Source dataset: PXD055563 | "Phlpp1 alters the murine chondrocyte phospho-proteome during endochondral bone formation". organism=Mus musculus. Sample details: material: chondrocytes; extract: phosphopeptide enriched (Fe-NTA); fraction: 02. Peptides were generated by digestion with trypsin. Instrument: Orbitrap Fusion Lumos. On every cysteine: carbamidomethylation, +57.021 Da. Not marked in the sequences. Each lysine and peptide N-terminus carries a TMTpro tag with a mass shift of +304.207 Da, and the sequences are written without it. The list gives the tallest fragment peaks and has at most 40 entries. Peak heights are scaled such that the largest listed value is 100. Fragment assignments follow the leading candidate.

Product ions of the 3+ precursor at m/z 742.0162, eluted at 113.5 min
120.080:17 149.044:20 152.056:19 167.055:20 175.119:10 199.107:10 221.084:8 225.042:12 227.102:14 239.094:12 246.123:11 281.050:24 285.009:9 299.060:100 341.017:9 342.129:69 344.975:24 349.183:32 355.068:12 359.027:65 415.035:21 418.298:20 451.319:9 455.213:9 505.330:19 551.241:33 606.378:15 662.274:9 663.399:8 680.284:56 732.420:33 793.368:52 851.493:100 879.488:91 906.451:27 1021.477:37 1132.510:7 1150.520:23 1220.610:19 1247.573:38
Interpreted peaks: 175.119 y1, 349.183 y3, 551.241 y5, 680.284 y6, 793.368 y7, 906.451 y8, 1021.477 y9, 1150.520 y10, 1247.573 y11, 418.298 b1, 505.330 b2, 606.378 b3, 663.399 b4, 662.274 y6-H2O, 1132.510 y10-H2O, 732.420 b5-H3PO4, 879.488 b6-H3PO4, 1220.610 b9-H3PO4, 199.107 int(PE-CO), 227.102 int(PE), 342.129 int(PED), 455.213 int(PEDL), 120.080 imm F
Top hit: LSTGS(ph)FPEDLLESDSSR [very strong]
PTMs: phosphorylation on S5
Calculated mass: 2223.0269 Da
Error: -0.0 ppm
Precursor neutral mass: 2223.027 Da
Stretches of unproven order: S5-F6, S13-D14